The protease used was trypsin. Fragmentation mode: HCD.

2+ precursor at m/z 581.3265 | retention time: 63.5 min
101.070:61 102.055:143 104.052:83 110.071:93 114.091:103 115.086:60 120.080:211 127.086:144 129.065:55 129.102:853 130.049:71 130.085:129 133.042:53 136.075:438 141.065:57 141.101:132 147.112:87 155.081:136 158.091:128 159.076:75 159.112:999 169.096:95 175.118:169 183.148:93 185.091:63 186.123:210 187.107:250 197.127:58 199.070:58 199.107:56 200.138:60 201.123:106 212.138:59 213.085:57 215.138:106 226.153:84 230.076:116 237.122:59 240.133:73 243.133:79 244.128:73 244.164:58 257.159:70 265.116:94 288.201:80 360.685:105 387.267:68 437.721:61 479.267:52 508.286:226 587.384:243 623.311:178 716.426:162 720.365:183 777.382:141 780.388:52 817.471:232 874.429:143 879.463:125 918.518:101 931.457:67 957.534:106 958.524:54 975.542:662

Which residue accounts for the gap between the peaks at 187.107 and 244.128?
The spacing of 57.021 matches glycine (G), whose residue mass is 57.021.

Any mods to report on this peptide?
No modifications to list.

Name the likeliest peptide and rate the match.
  SVGTTESLVIR | confident, 99%

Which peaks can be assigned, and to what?
102.055: imm E, 158.091: y1-17, 159.112: a2, 169.096: b2-18, 175.118: y1, 187.107: b2, 244.128: b3, 288.201: y2, 387.267: y3, 479.267: y9-18(2+), 587.384: y5, 716.426: y6, 817.471: y7, 918.518: y8, 957.534: y9-18, 975.542: y9

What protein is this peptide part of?
Fructose-1,6-bisphosphatase class 2 (glpX, Q03224), residues 286 to 296.

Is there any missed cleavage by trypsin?
Zero missed sites.

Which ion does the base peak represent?
The peak at m/z 159.112 is assigned to a2, which represents the first 2 residues (SV), charge 1+, minus CO.

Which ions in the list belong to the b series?
b2 and b3.